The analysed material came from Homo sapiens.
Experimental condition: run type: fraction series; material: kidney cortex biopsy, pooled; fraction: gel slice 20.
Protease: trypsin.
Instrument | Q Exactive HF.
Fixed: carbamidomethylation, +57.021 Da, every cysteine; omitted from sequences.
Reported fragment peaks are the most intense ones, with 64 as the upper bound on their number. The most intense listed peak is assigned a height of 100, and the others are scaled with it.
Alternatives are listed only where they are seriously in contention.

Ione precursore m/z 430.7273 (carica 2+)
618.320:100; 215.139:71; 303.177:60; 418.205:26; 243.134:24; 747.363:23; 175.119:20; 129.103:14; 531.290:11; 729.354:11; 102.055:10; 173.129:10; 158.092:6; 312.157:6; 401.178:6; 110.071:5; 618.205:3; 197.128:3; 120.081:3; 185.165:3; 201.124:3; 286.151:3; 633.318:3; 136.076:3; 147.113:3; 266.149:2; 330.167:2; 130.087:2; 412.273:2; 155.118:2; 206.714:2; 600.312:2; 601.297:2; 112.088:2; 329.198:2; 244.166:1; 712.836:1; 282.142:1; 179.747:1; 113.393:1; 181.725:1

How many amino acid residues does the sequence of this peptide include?
Number of residues: 8.

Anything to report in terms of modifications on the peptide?
No, there is none to report.

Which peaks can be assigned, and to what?
102.055 → imm E
112.088 → imm R-NH3
158.092 → y1-NH3
173.129 → int(SI-CO)
175.119 → y1
201.124 → int(SI)
215.139 → a2
243.134 → b2
266.149 → y5(2+)
286.151 → y3-NH3
303.177 → y3
312.157 → b3-H2O
330.167 → b3
401.178 → y4-NH3
418.205 → y4
531.290 → y5
600.312 → y6-H2O
601.297 → y6-NH3
618.320 → y6
729.354 → y7-H2O
747.363 → y7

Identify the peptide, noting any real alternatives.
LESIDGAR, very high

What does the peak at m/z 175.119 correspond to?
The ion observed at m/z 175.119 is y1. It represents the last residue (R), charge 1+.

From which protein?
Glutamine amidotransferase-like class 1 domain-containing protein 1 (GATD1, Q8NB37), residues 78 to 85.

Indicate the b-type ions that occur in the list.
b2 and b3.

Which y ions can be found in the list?
y1, y3, y4, y5, y6 and y7.